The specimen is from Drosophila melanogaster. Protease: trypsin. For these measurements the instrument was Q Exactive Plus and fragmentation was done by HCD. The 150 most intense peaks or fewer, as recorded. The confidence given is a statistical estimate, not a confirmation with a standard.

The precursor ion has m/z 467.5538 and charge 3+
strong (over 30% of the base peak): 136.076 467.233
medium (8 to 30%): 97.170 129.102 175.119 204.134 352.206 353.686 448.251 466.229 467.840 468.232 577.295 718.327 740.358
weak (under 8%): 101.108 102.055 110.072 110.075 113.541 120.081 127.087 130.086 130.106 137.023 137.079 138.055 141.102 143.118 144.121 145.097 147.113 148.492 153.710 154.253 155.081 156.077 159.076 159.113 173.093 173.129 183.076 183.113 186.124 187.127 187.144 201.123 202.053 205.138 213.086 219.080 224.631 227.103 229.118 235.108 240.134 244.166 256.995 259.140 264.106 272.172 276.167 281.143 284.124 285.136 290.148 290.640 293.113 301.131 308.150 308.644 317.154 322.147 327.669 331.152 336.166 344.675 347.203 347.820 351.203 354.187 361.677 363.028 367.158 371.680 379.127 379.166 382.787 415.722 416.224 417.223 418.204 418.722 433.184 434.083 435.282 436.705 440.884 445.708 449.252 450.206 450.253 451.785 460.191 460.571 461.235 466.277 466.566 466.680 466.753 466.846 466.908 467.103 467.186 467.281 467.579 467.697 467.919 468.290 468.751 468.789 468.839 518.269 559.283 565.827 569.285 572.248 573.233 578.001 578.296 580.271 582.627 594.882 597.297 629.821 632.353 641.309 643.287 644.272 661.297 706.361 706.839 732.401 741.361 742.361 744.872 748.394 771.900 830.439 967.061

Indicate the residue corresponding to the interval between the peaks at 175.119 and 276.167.
The spacing of 101.048 matches threonine (T), whose residue mass is 101.048.

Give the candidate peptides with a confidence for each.
QKAM(ox)DAYETATR
Confidence in the match: high

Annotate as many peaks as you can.
101.108 -> immonium K | 102.055 -> immonium E | 120.081 -> b2-18(2+) | 136.076 -> immonium Y | 137.079 -> immonium Y M+1 | 175.119 -> y1 | 224.631 -> y4(2+) | 240.134 -> b2-17 | 259.140 -> y2-17 | 276.167 -> y2 | 322.147 -> b6-18(2+) | 331.152 -> b6(2+) | 347.203 -> y3 | 361.677 -> y6-18(2+) | 448.251 -> y4 | 449.252 -> y4 M+1 | 450.253 -> y4 M+2 | 559.283 -> y5-18 | 572.248 -> b5-18 | 573.233 -> b5-17 | 577.295 -> y5 | 578.296 -> y5 M+1 | 597.297 -> b6-64 | 643.287 -> b6-18 | 644.272 -> b6-17 | 661.297 -> b6 | 740.358 -> y6 | 741.361 -> y6 M+1 | 742.361 -> y6 M+2

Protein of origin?
Intermembrane lipid transfer protein Vps13 (Vps13, A1Z713), residues 1237 to 1248.

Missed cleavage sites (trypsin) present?
1 missed: after K2.

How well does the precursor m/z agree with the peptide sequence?
Theoretical m/z 467.5540; mass error -0.4 ppm.

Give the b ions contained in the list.
b6.